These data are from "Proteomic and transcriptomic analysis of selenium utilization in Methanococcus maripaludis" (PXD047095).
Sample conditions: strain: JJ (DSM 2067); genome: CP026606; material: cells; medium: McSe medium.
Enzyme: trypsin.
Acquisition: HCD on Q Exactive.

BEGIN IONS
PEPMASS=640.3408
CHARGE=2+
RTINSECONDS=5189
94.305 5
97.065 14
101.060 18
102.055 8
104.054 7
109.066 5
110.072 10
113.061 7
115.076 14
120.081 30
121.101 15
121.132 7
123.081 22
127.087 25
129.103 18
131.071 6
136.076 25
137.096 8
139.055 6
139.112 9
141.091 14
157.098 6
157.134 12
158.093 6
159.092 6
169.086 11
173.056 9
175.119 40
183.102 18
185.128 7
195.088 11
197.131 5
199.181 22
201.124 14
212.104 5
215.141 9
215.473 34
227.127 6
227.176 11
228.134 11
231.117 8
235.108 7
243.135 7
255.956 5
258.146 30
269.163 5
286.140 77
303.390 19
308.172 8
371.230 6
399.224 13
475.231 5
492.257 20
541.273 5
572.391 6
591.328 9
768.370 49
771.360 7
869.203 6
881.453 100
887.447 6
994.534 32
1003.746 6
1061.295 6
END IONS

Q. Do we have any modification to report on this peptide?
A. None.

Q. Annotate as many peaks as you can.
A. 175.12: y1 +R, 492.26: y4 +GPY, 768.37: y6 +EF, 881.45: y7 +I, 994.53: y8 +I, 173.06: b2 +DG, 286.14: b3 +L, 399.22: b4 +I, 158.09: y1-17, 475.23: y4-17, 258.15: a3, 371.23: a4, 199.18: LI-28 internal, 215.14: IE-28 internal, 227.18: LI internal, 243.14: IE internal, 102.06: E immonium, 120.08: F immonium, 136.08: Y immonium

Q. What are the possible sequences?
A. DGLIIEFGPYR (prob. 0.99)

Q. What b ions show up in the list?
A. b2, b3 and b4.

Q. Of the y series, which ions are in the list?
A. y1, y4, y6, y7 and y8.

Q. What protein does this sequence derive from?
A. Protein H0S71_07740 (H0S71_07740, A0A8T3W8A6), residues 127 to 137; it is shared, with other genes numbering 5.

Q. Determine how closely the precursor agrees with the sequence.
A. The deviation from the calculated m/z of 640.3377 is +4.8 ppm.